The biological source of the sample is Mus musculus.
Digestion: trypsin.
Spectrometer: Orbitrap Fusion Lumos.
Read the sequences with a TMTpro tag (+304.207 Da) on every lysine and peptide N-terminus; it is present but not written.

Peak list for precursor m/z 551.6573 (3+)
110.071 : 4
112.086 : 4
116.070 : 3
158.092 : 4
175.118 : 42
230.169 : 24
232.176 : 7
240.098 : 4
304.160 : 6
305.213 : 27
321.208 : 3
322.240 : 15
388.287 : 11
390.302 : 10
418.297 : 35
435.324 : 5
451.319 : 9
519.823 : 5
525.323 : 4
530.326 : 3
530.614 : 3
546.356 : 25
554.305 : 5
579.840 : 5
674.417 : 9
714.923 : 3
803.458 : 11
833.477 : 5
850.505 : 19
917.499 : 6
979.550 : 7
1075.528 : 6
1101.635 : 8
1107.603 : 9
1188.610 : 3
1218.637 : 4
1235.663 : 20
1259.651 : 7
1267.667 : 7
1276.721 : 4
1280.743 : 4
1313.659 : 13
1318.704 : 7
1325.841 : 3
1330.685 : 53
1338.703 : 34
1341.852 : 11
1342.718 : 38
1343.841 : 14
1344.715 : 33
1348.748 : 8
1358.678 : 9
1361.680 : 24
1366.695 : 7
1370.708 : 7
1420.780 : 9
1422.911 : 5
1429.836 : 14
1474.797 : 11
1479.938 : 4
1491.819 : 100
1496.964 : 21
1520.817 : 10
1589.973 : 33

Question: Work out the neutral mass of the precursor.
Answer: 1651.950 Da, which is the difference m/z − 1.00728 multiplied by 3.

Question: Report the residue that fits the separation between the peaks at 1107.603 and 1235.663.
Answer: gap=128.060; residue=glutamine (Q); residue mass=128.059

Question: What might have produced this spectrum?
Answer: LQQENKER
Confidence: confident
Not ruled out: -

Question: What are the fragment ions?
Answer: 175.118 (y1), 418.297 (b1), 305.213 (intact tag), 546.356 (b2), 1235.663 (y7), 850.505 (y4), 803.458 (b4), 390.302 (a1), 1107.603 (y6), 674.417 (b3), 979.550 (y5), 917.499 (b5), 304.160 (y2), 554.305 (y6++), 833.477 (y4-NH3), 158.092 (y1-NH3), 1218.637 (y7-NH3), 112.086 (imm R-NH3)

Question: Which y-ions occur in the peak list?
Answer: y1, y2, y4, y5, y6 and y7.